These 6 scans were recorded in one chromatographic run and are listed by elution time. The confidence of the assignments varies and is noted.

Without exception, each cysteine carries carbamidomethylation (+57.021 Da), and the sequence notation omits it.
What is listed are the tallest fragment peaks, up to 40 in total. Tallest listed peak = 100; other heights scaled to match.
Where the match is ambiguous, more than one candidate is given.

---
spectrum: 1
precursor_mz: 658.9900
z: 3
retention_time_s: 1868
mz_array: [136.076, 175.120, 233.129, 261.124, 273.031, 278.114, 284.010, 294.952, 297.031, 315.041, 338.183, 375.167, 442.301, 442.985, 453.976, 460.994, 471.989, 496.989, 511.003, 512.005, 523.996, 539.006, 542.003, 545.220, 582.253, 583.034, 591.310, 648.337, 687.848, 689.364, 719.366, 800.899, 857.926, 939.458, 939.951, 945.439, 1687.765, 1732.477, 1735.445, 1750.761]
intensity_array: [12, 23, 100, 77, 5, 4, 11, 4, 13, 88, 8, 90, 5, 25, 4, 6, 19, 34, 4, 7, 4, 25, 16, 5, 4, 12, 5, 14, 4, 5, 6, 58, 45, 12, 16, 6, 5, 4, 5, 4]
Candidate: PYNPEERPTTAAGTSLDR
Reliability: 90%
Lower-ranked matches: none found
Ion assignments: y1 = 175.120, y5 = 591.310, y6 = 648.337, y7 = 719.366, y13^2+ = 687.848, y15^2+ = 800.899, y16^2+ = 857.926, y17^2+ = 939.458, b2 = 261.124, b3 = 375.167, a2 = 233.129, internal YN = 278.114, imm. Y = 136.076

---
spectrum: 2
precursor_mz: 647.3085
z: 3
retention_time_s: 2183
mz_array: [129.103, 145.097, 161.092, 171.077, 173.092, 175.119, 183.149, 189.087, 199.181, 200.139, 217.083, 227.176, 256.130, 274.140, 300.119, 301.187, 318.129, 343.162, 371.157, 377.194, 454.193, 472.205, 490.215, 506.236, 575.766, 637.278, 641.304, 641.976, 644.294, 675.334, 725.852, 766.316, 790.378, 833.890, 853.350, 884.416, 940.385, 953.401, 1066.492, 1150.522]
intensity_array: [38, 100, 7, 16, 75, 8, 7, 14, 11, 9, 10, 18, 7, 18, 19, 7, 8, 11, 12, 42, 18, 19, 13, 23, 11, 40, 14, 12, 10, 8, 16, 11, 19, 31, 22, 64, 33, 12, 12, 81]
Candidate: TATSETAKPLSSEMEW[Oxidation]R
Reliability: 55%
Lower-ranked matches: TATSETAKPLSSEM[Oxidation]EWR (40%)
Same sequence; the site is what is uncertain.
Ion assignments, assuming the first: y1 = 175.119, y2 = 377.194, y3 = 506.236, y4 = 637.278, y5 = 766.316, y6 = 853.350, y7 = 940.385, y9 = 1150.522, y9^2+ = 575.766, y11^2+ = 675.334, y12^2+ = 725.852, y13^2+ = 790.378, y14^2+ = 833.890, y15^2+ = 884.416, b2 = 173.092, b3 = 274.140, b5 = 490.215, b3-H2O = 256.130, b4-H2O = 343.162, b5-H2O = 472.205, b7-H2O = 644.294, a2 = 145.097, precursor-H2O^3+ = 641.304, internal TS-CO = 161.092, internal TS-H2O = 171.077, internal TS = 189.087, internal AK = 200.139, internal SE = 217.083, internal TSE-H2O = 300.119, internal TAK = 301.187, internal TSE = 318.129

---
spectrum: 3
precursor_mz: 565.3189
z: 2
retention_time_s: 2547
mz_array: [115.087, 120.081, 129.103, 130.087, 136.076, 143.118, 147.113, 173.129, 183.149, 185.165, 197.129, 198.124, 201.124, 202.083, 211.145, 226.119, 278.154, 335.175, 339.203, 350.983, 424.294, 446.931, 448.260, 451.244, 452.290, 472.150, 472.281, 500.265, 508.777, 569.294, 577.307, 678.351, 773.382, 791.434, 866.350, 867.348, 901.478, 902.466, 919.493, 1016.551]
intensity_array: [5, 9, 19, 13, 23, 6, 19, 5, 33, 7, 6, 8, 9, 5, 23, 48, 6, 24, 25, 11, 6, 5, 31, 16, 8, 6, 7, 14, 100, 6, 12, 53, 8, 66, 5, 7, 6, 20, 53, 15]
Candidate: LPQITEIGMK
Reliability: 99%
Lower-ranked matches: none found
Ion assignments: y1 = 147.113, y2 = 278.154, y3 = 335.175, y4 = 448.260, y5 = 577.307, y6 = 678.351, y7 = 791.434, y8 = 919.493, y9 = 1016.551, y9^2+ = 508.777, b2 = 211.145, b3 = 339.203, b4 = 452.290, y1-H2O = 129.103, y1-NH3 = 130.087, y8-H2O = 901.478, y8-NH3 = 902.466, y8-H2O^2+ = 451.244, y9-NH3^2+ = 500.265, a2 = 183.149, a4 = 424.294, internal PQ-CO = 198.124, internal PQ = 226.119, internal PQITE = 569.294

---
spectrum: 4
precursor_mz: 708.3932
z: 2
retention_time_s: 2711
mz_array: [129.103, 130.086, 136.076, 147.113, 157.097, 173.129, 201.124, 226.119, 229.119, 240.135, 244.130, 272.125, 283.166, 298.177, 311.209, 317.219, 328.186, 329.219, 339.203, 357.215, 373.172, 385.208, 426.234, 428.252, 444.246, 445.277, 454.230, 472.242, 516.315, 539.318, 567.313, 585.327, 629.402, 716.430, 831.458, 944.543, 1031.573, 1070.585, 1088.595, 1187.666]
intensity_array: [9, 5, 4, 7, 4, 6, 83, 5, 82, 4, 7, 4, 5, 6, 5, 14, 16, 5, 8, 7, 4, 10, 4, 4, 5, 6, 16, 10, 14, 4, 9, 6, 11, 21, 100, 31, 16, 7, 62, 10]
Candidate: DIVGSLN[Deamidated]SIAQGLK
Reliability: 99%
Lower-ranked matches: none found
Ion assignments: y1 = 147.113, y3 = 317.219, y4 = 445.277, y5 = 516.315, y6 = 629.402, y7 = 716.430, y8 = 831.458, y9 = 944.543, y10 = 1031.573, y11 = 1088.595, y12 = 1187.666, b2 = 229.119, b3 = 328.186, b4 = 385.208, b5 = 472.242, b6 = 585.327, y1-H2O = 129.103, y1-NH3 = 130.086, y4-NH3 = 428.252, y11-H2O = 1070.585, b5-H2O = 454.230, b6-H2O = 567.313, a2 = 201.124, a4 = 357.215, a5 = 444.246, internal VG = 157.097, internal VGS-H2O = 226.119, internal VGS = 244.130, internal GSLN[Deamidated] = 373.172

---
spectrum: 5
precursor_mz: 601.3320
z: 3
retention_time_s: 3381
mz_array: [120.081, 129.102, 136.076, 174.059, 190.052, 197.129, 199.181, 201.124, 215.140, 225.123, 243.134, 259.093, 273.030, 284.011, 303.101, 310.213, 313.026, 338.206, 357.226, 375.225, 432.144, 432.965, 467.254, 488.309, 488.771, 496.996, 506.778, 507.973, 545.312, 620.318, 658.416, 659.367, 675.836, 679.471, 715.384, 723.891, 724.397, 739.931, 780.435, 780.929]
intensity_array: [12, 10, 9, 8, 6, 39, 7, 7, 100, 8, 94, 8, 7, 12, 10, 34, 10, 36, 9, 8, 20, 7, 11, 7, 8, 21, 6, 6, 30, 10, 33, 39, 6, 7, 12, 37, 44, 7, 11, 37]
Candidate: ELIELDISLRPSNFR
Reliability: 90%
Lower-ranked matches: none found
Ion assignments: y5 = 620.318, y8^2+ = 488.771, y9^2+ = 545.312, y11^2+ = 659.367, y12^2+ = 723.891, y13^2+ = 780.435, b2 = 243.134, y12-NH3^2+ = 715.384, b2-H2O = 225.123, b3-H2O = 338.206, b4-H2O = 467.254, a2 = 215.140, internal IS = 201.124, internal SLR = 357.226, imm. F = 120.081, y12^2+ 13C = 724.397

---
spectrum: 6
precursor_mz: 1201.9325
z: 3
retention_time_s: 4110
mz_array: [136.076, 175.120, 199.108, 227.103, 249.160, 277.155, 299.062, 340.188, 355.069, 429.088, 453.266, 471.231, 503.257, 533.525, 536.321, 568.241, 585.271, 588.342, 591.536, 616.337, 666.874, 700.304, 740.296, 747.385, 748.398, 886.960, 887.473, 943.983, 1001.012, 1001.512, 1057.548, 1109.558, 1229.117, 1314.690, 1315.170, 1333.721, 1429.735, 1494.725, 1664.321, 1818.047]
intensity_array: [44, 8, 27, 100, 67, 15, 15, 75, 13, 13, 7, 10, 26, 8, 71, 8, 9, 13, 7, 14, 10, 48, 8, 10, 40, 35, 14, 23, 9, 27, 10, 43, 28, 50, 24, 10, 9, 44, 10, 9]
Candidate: YLPEIMN[Deamidated]DGLTNQINNPEVDVDITRPDTFIR
Reliability: 35%
Lower-ranked matches: YLPEIMNDGLTN[Deamidated]QINNPEVDVDITRPDTFIR (25%); YLPEIMNDGLTNQ[Deamidated]INNPEVDVDITRPDTFIR (20%); YLPEIMNDGLTNQIN[Deamidated]NPEVDVDITRPDTFIR (5%); something unlisted (15%)
Same sequence; the site is what is uncertain.
Ion assignments, assuming the first: y1 = 175.120, y4 = 536.321, y6 = 748.398, y11^2+ = 666.874, y15^2+ = 886.960, y16^2+ = 943.983, y17^2+ = 1001.012, y18^2+ = 1057.548, y21^2+ = 1229.117, y26^2+ = 1494.725, y29^2+ = 1664.321, b2 = 277.155, b4 = 503.257, b5 = 616.337, b6 = 747.385, y7-NH3 = 887.473, y12-H2O = 1429.735, a2 = 249.160, a5 = 588.342, internal PE-CO = 199.108, internal PE = 227.103, internal LPE = 340.188, internal PEIM = 471.231, imm. Y = 136.076

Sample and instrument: This sample is of Homo sapiens origin. For digestion, trypsin was used. Note that fragmentation was by HCD.